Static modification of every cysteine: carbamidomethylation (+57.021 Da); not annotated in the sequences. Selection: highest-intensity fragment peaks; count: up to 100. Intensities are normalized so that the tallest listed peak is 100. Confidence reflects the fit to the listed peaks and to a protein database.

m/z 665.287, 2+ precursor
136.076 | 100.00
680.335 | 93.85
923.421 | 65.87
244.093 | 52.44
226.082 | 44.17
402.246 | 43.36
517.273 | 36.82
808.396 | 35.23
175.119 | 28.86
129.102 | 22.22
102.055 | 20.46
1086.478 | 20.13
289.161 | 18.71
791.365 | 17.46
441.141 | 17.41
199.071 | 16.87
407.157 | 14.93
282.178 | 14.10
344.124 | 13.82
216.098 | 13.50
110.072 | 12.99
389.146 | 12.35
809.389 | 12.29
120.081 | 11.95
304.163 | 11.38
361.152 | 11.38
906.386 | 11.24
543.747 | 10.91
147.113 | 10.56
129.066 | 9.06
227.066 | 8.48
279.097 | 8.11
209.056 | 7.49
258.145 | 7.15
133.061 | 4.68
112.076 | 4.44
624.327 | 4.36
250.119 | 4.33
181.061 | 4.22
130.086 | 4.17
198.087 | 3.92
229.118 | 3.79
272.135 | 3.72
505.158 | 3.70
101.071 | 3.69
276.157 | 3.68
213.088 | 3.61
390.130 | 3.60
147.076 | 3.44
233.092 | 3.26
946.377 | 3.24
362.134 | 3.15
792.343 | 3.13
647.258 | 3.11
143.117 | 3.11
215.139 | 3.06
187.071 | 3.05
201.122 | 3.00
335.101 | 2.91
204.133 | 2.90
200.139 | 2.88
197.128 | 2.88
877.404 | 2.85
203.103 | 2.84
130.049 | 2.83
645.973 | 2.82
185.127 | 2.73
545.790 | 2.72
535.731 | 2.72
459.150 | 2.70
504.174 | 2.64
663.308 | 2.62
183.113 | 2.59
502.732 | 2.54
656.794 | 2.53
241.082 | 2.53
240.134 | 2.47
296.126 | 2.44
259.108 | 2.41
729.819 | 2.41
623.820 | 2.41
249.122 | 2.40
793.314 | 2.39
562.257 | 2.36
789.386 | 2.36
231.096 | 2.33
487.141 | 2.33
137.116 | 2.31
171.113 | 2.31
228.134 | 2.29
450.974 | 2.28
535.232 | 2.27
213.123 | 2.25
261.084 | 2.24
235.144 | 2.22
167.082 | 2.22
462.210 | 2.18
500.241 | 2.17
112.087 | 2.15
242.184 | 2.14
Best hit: ENYN(deam)QYDLNR [0.98]
Modified residues: deamidation on N4 | Monoisotopic mass: 1328.5633 Da | Backbone bonds with an ion: 8 of 9 | Species: Homo sapiens | Neutral mass: 1328.559 Da | Residues the ladder does not order: E1-N2
Peaks accounted for: 136.08 -> imm. Y, 680.34 -> y5, 923.42 -> y7, 244.09 -> b2, 226.08 -> b2-H2O, 402.25 -> y3, 517.27 -> y4, 808.40 -> y6, 175.12 -> y1, 102.06 -> a1, 1086.48 -> y8, 289.16 -> y2, 791.37 -> y6-NH3, 407.16 -> b3, 216.10 -> a2, 389.15 -> b3-H2O, 906.39 -> y7-NH3, 543.75 -> y8++, 227.07 -> b2-NH3, 279.10 -> internal-YN(deam), 229.12 -> internal-DL, 272.14 -> y2-NH3, 505.16 -> b4-NH3, 101.07 -> imm. Q, 390.13 -> b3-NH3, 201.12 -> internal-DL-CO, 200.14 -> internal-LN-CO, 535.73 -> y8-NH3++ 13C, 504.17 -> b4-H2O, 663.31 -> y5-NH3, 228.13 -> internal-LN, 535.23 -> y8-NH3++, 462.21 -> y7++, 500.24 -> y4-NH3, 112.09 -> imm. R-NH3

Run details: Taxonomy: Homo sapiens. Sample details: material: prostate tissue, FFPE radical prostatectomy; method: Super-SILAC spike-in standard, Q Exactive; extract: whole cell protein extract, FASP digest, SAX fractionation. The proteins underwent trypsin digestion. The peptide ions were fragmented by HCD.